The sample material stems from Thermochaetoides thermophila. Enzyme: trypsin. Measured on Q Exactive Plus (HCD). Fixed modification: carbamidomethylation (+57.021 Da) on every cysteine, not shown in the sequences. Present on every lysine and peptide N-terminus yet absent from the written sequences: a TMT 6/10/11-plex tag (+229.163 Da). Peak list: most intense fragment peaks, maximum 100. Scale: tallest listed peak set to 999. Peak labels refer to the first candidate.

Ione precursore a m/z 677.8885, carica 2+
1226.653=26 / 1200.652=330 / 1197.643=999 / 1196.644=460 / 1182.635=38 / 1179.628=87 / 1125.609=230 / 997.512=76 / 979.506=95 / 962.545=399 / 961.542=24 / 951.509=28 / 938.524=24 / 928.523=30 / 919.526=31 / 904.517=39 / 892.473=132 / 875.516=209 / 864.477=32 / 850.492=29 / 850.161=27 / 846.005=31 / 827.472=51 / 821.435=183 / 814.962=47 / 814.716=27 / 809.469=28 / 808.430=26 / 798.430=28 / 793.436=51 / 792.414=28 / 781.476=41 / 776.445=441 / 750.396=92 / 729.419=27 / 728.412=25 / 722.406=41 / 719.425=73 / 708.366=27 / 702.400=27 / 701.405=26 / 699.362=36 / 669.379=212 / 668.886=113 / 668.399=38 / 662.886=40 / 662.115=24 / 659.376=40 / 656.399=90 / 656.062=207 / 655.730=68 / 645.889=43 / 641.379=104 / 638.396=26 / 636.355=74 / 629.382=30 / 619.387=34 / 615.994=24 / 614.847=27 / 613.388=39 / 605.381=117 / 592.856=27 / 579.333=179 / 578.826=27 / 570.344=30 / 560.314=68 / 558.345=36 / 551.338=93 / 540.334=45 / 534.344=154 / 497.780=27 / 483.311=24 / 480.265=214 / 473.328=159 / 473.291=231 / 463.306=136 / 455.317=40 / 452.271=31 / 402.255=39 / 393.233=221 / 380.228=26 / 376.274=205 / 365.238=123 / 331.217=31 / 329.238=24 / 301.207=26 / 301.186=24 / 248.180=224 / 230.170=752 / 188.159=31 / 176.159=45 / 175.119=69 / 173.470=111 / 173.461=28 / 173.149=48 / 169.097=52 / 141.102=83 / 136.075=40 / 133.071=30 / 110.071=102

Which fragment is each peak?
376.27 = y1 +K | 463.31 = y2 +S | 534.34 = y3 +A | 605.38 = y4 +A | 719.43 = y5 +N | 776.45 = y6 +G | 875.52 = y7 +V | 962.55 = y8 +S | 393.23 = b1 +Y | 480.27 = b2 +S | 579.33 = b3 +V | 636.36 = b4 +G | 750.40 = b5 +N | 821.44 = b6 +A | 892.47 = b7 +A | 979.51 = b8 +S | 702.40 = y5-NH3 | 365.24 = a1 | 452.27 = a2 | 551.34 = a3 | 722.41 = a5 | 793.44 = a6 | 864.48 = a7 | 951.51 = a8 | 668.89 = prec-H2O++ | 669.38 = prec-NH3++ | 136.08 = Y immonium | 230.17 = cleaved tag

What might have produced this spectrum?
YSVGNAASK
ID confidence: very strong